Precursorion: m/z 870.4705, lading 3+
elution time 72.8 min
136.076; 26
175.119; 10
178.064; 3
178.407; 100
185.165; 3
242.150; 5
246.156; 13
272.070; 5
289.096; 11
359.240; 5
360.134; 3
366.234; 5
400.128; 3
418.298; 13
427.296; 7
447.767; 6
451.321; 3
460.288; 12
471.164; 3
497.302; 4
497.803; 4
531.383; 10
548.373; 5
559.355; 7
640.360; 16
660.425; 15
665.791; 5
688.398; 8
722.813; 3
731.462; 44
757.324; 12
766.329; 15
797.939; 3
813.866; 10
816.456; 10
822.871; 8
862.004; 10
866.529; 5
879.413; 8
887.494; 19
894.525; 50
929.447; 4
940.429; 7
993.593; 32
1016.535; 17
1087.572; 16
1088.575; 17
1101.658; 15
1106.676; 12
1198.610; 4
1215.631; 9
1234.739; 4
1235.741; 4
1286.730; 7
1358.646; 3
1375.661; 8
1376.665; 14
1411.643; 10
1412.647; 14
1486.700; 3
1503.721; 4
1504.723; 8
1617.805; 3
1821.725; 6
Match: (tmtpro)-LIEAYVIQC(cam)QAEAQEVTIAR (prob. 99%)
Modified residues: a TMTpro tag on the N-terminus and carbamidomethylation on C9
Precursor error: +1.6 ppm
Cleavages seen: 19 of 19
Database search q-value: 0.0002
Residues the ladder does not order: none
Fragment assignments: 136.08: imm(Y) | 175.12: y1+ | 242.15: IQ internal | 246.16: y2+ | 289.10: QC(cam) internal | 359.24: y3+ | 360.13: C(cam)QA internal | 418.30: b1+ | 460.29: y4+ | 531.38: b2+ | 559.36: y5+ | 660.43: b3+ | 688.40: y6+ | 731.46: b4+ | 816.46: y7+ | 866.53: a5+ | 887.49: y8+ | 894.53: b5+ | 993.59: b6+ | 1016.54: y9+ | 1087.57: y10+ | 1088.58: y10+ iso1 | 1106.68: b7+ | 1198.61: y11-NH3+ | 1215.63: y11+ | 1234.74: b8+ | 1235.74: b8+ iso1 | 1358.65: y12-NH3+ | 1375.66: y12+ | 1486.70: y13-NH3+ | 1503.72: y13+

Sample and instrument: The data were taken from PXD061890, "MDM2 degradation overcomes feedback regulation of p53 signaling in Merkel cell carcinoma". The specimen is from Homo sapiens. Cleavage enzyme: trypsin. Spectra from Orbitrap Fusion Lumos, fragmentation method HCD.